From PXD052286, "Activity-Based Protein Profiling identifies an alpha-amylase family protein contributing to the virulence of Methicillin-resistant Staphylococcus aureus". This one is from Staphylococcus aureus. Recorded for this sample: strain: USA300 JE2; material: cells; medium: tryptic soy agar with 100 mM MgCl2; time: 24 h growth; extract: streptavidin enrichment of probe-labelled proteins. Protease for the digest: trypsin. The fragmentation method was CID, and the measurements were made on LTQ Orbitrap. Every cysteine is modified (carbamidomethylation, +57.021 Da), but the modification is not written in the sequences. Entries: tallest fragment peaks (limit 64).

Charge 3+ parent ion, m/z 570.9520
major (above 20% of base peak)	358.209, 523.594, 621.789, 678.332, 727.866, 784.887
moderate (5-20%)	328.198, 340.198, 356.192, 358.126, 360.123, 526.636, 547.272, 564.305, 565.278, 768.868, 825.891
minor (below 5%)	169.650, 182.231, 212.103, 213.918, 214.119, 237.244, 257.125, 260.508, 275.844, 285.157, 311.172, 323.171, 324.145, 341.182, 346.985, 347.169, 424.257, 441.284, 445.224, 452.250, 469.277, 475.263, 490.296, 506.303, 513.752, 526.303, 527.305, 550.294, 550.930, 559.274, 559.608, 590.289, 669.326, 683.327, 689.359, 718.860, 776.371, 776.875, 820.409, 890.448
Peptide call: AANVLSEHAEVDKGDR (high, 99%)
Modified residues: none; Molecular formula: C70H115N23O27; Intensity explained: 67%; Cleavages seen: 12 of 15; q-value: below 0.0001; Measured neutral mass: 1709.834 Da
Ion assignments:
m/z 347.169: y3
m/z 475.263: y4
m/z 590.289: y5
m/z 689.359: y6
m/z 445.224: y8++
m/z 513.752: y9++
m/z 621.789: y11++
m/z 678.332: y12++
m/z 727.866: y13++
m/z 784.887: y14++
m/z 523.594: y14+++
m/z 820.409: y15++
m/z 547.272: y15+++
m/z 257.125: b3
m/z 356.192: b4
m/z 469.277: b5
m/z 768.868: b15++
m/z 669.326: y12-H2O++
m/z 718.860: y13-H2O++
m/z 776.371: y14-NH3++
m/z 452.250: b5-NH3
m/z 328.198: a4
m/z 441.284: a5
m/z 565.278: p-NH3+++
m/z 214.119: NV internal
m/z 285.157: ANV internal
m/z 776.875: y14-NH3++ isotope